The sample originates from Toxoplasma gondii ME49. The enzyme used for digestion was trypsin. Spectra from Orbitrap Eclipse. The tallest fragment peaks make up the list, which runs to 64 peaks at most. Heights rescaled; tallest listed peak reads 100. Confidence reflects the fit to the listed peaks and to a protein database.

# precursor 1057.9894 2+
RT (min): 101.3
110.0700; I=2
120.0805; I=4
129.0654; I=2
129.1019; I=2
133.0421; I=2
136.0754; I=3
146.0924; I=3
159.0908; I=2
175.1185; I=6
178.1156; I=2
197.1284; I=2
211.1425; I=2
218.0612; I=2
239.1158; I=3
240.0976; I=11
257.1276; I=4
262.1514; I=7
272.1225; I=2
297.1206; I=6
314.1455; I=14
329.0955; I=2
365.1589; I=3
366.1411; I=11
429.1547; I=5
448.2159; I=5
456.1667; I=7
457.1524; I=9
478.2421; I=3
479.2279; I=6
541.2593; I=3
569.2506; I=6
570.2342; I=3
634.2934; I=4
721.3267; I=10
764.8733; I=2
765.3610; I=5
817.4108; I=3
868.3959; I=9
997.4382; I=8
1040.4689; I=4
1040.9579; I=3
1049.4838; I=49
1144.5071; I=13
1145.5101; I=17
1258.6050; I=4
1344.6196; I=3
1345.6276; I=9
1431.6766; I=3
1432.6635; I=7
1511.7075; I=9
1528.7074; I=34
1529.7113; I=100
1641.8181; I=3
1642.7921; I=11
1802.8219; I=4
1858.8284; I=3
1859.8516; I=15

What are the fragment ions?
175.1185 is y1 +R, 262.1514 is y2 +S, 448.2159 is y4 +GE, 634.2934 is y5 +W, 721.3267 is y6 +S, 868.3959 is y7 +F, 997.4382 is y8 +E, 1144.5071 is y9 +F, 1344.6196 is y11 +SI, 1528.7074 is y13 +PS, 1858.8284 is y16 +GC[Carbamidomethyl]L, 257.1276 is b2 +QQ, 314.1455 is b3 +G, 239.1158 is b2-H2O, 240.0976 is b2-NH3, 297.1206 is b3-NH3, 456.1667 is b4-H2O, 457.1524 is b4-NH3, 569.2506 is b5-H2O, 570.2342 is b5-NH3, 1049.4838 is precursor-NH3^2, 211.1425 is LP internal, 218.0612 is GC[Carbamidomethyl] internal, 272.1225 is PSS internal, 120.0805 is imm(F), 133.0421 is imm(C(cam)), 159.0908 is imm(W), 1145.5101 is y9 M+1

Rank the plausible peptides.
QQGC[Carbamidomethyl]LPSSIFEFSWGESR
Est. probability: 99%

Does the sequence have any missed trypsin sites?
None.

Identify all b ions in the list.
b2 and b3.

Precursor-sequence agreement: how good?
The deviation from the calculated m/z of 1057.9836 is +5.4 ppm.